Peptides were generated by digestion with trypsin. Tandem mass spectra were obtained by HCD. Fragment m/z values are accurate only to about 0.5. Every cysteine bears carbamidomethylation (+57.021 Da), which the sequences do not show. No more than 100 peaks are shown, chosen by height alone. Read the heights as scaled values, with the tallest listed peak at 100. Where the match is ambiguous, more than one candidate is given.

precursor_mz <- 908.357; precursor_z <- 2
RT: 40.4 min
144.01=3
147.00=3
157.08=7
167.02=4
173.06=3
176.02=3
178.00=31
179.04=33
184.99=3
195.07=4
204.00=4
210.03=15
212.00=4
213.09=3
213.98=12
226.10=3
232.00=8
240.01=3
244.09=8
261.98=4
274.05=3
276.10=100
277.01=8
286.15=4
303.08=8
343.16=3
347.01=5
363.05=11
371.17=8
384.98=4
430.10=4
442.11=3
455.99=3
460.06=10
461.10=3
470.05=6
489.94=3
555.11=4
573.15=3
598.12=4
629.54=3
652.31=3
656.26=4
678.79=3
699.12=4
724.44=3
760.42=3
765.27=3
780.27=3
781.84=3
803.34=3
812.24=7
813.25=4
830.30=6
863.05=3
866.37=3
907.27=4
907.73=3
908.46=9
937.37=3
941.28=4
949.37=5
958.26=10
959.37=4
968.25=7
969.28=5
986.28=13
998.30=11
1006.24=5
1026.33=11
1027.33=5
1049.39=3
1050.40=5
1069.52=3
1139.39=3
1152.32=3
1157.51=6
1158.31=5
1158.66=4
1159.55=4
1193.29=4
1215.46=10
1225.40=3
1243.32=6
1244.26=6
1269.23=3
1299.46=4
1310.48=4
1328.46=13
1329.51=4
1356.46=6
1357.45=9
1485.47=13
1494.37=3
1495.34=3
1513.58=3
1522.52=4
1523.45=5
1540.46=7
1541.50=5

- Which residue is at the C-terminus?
  Cysteine, written C.

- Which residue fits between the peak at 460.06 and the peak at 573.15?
  The step is 113.09; leucine or isoleucine (L/I) has residue mass 113.08 and matches it.

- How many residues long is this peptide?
  It contains 17 residues.

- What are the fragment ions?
  y1 +C (179.04), y2 +P (276.10), y3 +S (363.05), y4 +P (460.06), y5 +L (573.15), y7 +PC (830.30), y10 +GDH (1139.39), y11 +C (1299.46), y13 +GE (1485.47), b3 +SSG (232.00), b10 (986.28), b12 +PC (1243.32), b13 +L (1356.46), b15 +PS (1540.46), y4-H2O (442.11), y8-H2O (949.37), b2-H2O (157.08), b3-H2O (213.98), b5-NH3 (371.17), b10-H2O (968.25), b12-H2O (1225.40), b15-H2O (1522.52), a2 (147.00), a3 (204.00), a4 (303.08), a10 (958.26), a12 (1215.46), a13 (1328.46), y4+i (461.10), b10-H2O+i (969.28), b15+i (1541.50)

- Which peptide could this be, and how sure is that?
  1. SSGVGECGDHPCLPSPC, 0.99

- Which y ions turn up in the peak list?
  y1, y2, y3, y4, y5, y7, y10, y11 and y13.